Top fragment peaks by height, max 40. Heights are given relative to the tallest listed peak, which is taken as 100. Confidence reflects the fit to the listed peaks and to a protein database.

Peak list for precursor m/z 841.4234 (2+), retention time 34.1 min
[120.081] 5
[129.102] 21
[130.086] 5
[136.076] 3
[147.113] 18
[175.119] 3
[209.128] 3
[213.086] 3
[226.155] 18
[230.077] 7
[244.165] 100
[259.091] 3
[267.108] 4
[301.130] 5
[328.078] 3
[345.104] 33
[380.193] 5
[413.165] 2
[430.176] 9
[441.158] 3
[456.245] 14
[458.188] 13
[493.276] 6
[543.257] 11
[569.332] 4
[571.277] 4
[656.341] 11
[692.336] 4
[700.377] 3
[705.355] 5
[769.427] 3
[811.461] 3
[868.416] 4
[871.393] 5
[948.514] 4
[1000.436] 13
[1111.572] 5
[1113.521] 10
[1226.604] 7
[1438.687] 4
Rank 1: DNDLIYHEIIPDPK - 99%
PTMs: none
Molecular formula: C76H116N18O25
Calculated mass: 1680.8359 Da
Mass error: -2.2 ppm
Explained intensity: 86%
Protein's organism: Echinococcus multilocularis
Measured neutral mass: 1680.832 Da
Fragment ions: 129.10: y1-H2O | 130.09: y1-NH3 | 136.08: imm Y | 147.11: y1 | 213.09: internal PD | 226.16: y2-H2O | 230.08: b2 | 244.17: y2 | 267.11: internal HE | 301.13: internal YH | 328.08: b3-NH3 | 345.10: b3 | 380.19: internal HEI | 441.16: b4-NH3 | 456.25: y4 | 458.19: b4 | 493.28: internal HEII | 543.26: internal IYHE | 569.33: y5 | 571.28: b5 | 811.46: y7 | 871.39: b7 | 948.51: y8 | 1000.44: b8 | 1111.57: y9 | 1113.52: b9 | 1226.60: b10 | 1438.69: b12

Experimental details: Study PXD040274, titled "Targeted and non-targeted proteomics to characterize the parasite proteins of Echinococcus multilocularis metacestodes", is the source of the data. The sample derives from Echinococcus multilocularis. Recorded for this sample: material: metacestode vesicle tissue; method: nanoLC C18, Q Exactive, data-dependent label-free. Peptides were produced with trypsin as the protease. The fragmentation method was HCD.